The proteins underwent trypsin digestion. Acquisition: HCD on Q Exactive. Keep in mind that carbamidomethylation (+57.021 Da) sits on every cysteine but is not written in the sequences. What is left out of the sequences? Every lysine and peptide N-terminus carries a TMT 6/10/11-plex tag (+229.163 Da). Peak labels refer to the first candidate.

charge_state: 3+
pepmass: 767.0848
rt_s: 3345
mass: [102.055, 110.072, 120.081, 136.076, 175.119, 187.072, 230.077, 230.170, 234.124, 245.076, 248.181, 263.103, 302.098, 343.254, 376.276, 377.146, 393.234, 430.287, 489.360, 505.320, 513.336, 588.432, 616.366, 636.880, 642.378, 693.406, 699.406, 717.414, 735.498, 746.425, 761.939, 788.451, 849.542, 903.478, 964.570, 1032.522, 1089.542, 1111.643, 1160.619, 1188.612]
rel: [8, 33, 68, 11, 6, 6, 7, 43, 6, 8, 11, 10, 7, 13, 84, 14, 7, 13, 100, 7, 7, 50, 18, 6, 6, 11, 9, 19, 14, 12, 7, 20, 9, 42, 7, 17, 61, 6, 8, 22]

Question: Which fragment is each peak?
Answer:
- 489.360: y2
- 376.276: y1
- 120.081: imm F
- 1089.542: b8
- 588.432: y3
- 230.170: cleaved tag
- 903.478: b6
- 1188.612: b9
- 788.451: b5
- 717.414: b4
- 616.366: b3
- 1032.522: b7
- 377.146: internal-FDN
- 735.498: y4
- 430.287: b2
- 343.254: b1
- 263.103: internal-FD
- 849.542: y5
- 699.406: b4-H2O
- 1160.619: a9
- 245.076: internal-DE
- 102.055: imm E
- 964.570: y6
- 230.077: internal-DN
- 302.098: internal-DEG
- 187.072: internal-AD
- 1111.643: y7

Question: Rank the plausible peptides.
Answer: LSWTADEGVFDNFVLK - firm

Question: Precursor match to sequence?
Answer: Expected m/z 767.0840; deviation +1.0 ppm.

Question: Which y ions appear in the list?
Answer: y1, y2, y3, y4, y5, y6 and y7.

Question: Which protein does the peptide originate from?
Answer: Tenascin (TNC, P24821), residues 1638 to 1653.